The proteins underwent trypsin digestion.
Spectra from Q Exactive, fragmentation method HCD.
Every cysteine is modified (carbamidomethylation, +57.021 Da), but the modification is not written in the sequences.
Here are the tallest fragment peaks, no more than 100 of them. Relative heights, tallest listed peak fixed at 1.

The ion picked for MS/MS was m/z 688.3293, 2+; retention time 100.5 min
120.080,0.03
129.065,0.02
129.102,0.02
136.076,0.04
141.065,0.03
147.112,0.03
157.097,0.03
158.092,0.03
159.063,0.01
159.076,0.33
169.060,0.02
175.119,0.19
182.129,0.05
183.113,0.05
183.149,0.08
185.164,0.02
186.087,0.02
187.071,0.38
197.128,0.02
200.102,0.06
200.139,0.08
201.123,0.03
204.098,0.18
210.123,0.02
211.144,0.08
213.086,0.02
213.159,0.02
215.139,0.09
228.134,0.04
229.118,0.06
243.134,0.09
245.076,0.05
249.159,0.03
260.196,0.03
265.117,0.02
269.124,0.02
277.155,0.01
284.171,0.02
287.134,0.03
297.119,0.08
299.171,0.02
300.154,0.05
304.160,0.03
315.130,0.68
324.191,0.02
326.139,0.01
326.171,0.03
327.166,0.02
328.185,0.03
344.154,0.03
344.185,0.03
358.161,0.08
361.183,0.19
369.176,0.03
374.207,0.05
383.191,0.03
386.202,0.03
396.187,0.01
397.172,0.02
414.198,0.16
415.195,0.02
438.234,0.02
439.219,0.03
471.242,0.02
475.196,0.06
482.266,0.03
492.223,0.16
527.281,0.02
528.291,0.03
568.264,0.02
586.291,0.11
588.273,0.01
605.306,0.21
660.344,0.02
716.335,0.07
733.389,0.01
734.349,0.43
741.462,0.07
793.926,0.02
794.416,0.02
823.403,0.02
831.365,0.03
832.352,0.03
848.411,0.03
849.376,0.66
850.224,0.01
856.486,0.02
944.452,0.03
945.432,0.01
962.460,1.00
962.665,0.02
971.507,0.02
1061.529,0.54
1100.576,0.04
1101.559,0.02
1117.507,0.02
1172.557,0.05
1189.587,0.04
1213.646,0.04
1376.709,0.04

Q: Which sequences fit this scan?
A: DAQVLDELMGER - 99%

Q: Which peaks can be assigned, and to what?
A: y1-17 = 158.092; a2 = 159.076; b2-18 = 169.060; y1 = 175.119; internal VL-28 = 185.164; b2 = 187.071; internal AQ = 200.102; internal QV-28 = 200.139; internal LD-28 = 201.123; internal VL = 213.159; internal QV = 228.134; internal LD = 229.118; internal DE = 245.076; a3 = 287.134; b3-18 = 297.119; internal AQV = 299.171; y2 = 304.160; b3 = 315.130; internal VLD = 328.185; y3-17 = 344.154; internal LDE = 358.161; y3 = 361.183; a4 = 386.202; b4-18 = 396.187; b4-17 = 397.172; b4 = 414.198; internal LDEL = 471.242; y4-17 = 475.196; y4 = 492.223; b5 = 527.281; y10-18^2 = 586.291; y5 = 605.306; y6-18 = 716.335; y6 = 734.349; y7-18 = 831.365; y7-17 = 832.352; y7 = 849.376; y8-18 = 944.452; y8-17 = 945.432; y8 = 962.460; y9 = 1061.529; y10-17 = 1172.557; y10 = 1189.587
Another precursor seems to contribute: LETMPLYLEDDIRPDIK/3 at m/z 687.69, with y1 = 147.112; b2 = 243.134; y2 = 260.196; y6 = 741.462; y7 = 856.486; y10 = 1213.646; y11 = 1376.709